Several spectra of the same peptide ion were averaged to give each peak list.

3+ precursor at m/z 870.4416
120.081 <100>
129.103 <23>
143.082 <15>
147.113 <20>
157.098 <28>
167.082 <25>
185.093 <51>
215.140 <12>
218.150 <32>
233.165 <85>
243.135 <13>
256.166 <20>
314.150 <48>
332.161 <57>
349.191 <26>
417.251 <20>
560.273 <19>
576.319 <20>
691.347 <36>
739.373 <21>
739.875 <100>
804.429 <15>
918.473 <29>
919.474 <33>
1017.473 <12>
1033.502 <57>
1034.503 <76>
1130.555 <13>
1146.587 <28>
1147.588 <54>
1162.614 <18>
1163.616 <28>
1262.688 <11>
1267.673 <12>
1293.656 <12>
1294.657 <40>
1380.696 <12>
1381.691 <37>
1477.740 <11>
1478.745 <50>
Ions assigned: {"y1": 147.113, "y2": 218.150, "y3": 349.191, "y5": 576.319, "y6": 691.347, "y7": 804.429, "y8": 918.473, "y9": 1033.502, "y10": 1146.587, "y11": 1293.656, "y12": 1380.696, "y13": 1477.740, "y13++": 739.373, "y20++": 1147.588, "y1-H2O": 129.103, "y3-NH3": 332.161, "internal-PS-CO": 157.098, "internal-PS-H2O": 167.082, "internal-PS": 185.093, "internal-PSFID": 560.273, "immonium F": 120.081, "y8 13C": 919.474}
Best match: LAMAEAERFLPSFIDNIDNLMAK
P(correct): 99%
Alternative assignments: none
Modified residues: none
Elemental formula: C116H185N29O35S2
Residues whose order the peaks leave open: L1-M3, A4-L10, N19-L20

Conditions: Sample: Escherichia coli. Peptide fragmentation: HCD.